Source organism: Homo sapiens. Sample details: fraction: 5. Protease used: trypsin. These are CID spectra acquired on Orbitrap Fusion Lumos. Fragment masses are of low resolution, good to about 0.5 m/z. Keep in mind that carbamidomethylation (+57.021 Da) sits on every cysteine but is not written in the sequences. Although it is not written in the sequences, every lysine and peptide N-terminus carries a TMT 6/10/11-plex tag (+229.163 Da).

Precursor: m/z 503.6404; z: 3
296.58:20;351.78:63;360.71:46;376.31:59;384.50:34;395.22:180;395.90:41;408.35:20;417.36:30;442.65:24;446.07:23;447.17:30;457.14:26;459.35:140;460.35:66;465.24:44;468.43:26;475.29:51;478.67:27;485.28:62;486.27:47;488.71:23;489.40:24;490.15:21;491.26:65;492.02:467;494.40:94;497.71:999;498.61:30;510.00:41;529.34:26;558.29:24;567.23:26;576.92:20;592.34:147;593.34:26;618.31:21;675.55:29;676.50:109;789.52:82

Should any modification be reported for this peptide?
No.

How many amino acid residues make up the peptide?
9 residues long.

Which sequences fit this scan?
ISVFIQTDK
Estimated confidence: secure, 99%
Close rivals: -

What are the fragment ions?
376.31 (y1), 592.34 (y3), 360.71 (y4^2+), 417.36 (y5^2+), 529.34 (b3), 676.50 (b4), 789.52 (b5), 395.22 (b5^2+), 459.35 (b6^2+), 497.71 (parent-H2O^3+), 593.34 (y3 M+1)

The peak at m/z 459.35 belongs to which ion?
m/z 459.35, ion b6^2+, the first 6 residues (ISVFIQ), charge 2+.

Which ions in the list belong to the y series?
y1, y3, y4 and y5.